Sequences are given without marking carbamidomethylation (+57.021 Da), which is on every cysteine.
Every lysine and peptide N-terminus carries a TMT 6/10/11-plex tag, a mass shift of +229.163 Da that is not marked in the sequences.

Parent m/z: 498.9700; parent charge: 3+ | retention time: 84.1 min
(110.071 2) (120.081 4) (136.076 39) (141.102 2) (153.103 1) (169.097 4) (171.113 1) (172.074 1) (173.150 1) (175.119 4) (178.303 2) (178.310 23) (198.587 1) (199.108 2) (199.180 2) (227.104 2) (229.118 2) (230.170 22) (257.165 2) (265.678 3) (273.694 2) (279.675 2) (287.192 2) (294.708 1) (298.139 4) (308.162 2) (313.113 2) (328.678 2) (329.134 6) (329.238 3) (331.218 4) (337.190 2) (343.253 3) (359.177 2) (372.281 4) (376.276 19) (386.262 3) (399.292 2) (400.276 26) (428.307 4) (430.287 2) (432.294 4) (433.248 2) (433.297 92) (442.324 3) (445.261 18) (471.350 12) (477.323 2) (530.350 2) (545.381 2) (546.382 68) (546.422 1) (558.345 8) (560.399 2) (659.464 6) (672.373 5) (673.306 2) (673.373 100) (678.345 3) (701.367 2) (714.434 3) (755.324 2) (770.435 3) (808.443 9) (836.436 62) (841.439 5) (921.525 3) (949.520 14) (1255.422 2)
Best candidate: SQIDYILGK
ID confidence: 99%
Alternative assignments: none close
Elemental formula: C63[13C]8H117N13[15N]2O19
Monoisotopic mass: 1493.8859 Da
Precursor error: +1.5 ppm
Bonds covered: 7 of 8
Annotation: 136.076 is Imm-Y, 171.113 is int(LG), 229.118 is int(ID), 230.170 is whole tag, 273.694 is y3++, 376.276 is y1, 433.297 is y2, 445.261 is b2, 530.350 is a3, 546.382 is y3, 558.345 is b3, 659.464 is y4, 673.373 is b4, 808.443 is a5, 836.436 is b5, 921.525 is a6, 949.520 is b6

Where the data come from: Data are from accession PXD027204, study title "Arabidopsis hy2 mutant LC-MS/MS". Origin (species): Arabidopsis thaliana. Sample details: strain: Col-4; material: seedlings; genotype: wild type; medium: half-strength Murashige and Skoog, 1% sucrose, agar; fraction: 5. Cleaved with trypsin. Fragmentation by HCD; spectra measured on Orbitrap Fusion Lumos.